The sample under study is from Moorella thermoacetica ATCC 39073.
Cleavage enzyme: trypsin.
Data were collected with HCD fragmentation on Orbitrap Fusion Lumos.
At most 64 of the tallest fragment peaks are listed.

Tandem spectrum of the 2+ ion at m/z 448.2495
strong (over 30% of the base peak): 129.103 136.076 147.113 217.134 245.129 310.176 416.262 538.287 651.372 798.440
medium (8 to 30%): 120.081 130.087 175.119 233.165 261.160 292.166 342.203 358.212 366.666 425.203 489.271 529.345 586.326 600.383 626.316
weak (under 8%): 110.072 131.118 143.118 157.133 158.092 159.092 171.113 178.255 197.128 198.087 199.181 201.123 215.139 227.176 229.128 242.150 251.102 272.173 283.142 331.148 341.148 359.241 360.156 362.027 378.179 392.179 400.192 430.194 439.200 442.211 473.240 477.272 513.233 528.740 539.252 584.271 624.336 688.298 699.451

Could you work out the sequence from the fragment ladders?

Precursor record: m/z 448.2495 | charge 2+ | neutral mass 894.484 Da.

y ions in order from the C-terminus, measured from water plus a proton (19.018):
y1 147.113: +128.095 = K
y2 310.176: +163.063 = Y
y3 425.203: +115.027 = D
y4 538.287: +113.084 = L/I
y5 651.372: +113.085 = L/I
y6 798.440: +147.068 = F
Remaining mass between the last y ion and MH+: 97.05 = P

b ions in order from the N-terminus, measured from a proton (1.007):
b2 245.129: +244.122 = perhaps F + P, or L/I + M (order unknown)
b3 358.212: +113.083 = L/I
b5 586.326: +228.114 = perhaps D + L/I, or E + V (order unknown)
MH+ less water exceeds the last b ion by 291.16, corresponding to perhaps K + Y (order unknown)

Match: PFILDYK, calculated mass 894.485 Da. The ladders do not distinguish L from I.

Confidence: 99%
Peak annotations: y1 +K = 147.113, y2 +Y = 310.176, y3 +D = 425.203, y4 +L = 538.287, y5 +I = 651.372, y6 +F = 798.440, b2 +PF = 245.129, b3 +I = 358.212, b5 +LD = 586.326, y1-H2O = 129.103, y1-NH3 = 130.087, y2-H2O = 292.166, a2 = 217.134, IL-CO internal = 199.181, IL internal = 227.176, FI-CO internal = 233.165, FI internal = 261.160, ILD internal = 342.203, LDY internal = 392.179, FILD internal = 489.271, Imm-F = 120.081, Imm-Y = 136.076